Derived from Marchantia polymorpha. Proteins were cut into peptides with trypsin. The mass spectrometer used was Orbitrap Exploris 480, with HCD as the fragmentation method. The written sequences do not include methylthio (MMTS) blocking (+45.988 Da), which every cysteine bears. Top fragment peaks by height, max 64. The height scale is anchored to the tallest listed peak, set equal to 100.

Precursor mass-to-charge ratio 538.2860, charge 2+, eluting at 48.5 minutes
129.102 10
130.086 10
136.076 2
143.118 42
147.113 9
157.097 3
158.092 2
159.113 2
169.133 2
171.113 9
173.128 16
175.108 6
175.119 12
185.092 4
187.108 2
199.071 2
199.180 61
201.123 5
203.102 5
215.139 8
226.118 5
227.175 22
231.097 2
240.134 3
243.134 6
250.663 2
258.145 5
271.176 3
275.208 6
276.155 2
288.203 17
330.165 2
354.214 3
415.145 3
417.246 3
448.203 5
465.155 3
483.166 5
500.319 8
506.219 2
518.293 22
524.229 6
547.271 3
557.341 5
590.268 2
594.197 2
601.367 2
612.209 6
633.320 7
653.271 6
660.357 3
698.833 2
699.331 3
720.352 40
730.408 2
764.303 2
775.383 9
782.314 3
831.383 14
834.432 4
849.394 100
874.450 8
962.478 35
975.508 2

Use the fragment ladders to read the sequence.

The neutral mass of the precursor (m/z 538.2860, 2+) is 1074.557 Da.

y ladder, starting at 19.018 for water plus a proton, read from the C-terminus:
y1 175.119: +156.101 = R
y2 288.203: +113.084 = L/I
y3 417.246: +129.043 = E
y4 518.293: +101.047 = T
y5 633.320: +115.027 = D
y6 720.352: +87.032 = S
y7 849.394: +129.042 = E
y8 962.478: +113.084 = L/I
Remainder from the last y ion to MH+: 113.09 = L/I

For the matched peptide, ILESDTEIR, the calculated mass is 1074.556 Da. The ladders do not distinguish L from I.

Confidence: confident
Peak identities:
175.119 y1 +R
288.203 y2 +I
417.246 y3 +E
518.293 y4 +T
633.320 y5 +D
720.352 y6 +S
849.394 y7 +E
962.478 y8 +L
227.175 b2 +IL
158.092 y1-17
271.176 y2-17
831.383 y7-18
199.180 a2
203.102 int TE-28
215.139 int LE-28
231.097 int TE
243.134 int LE
330.165 int LES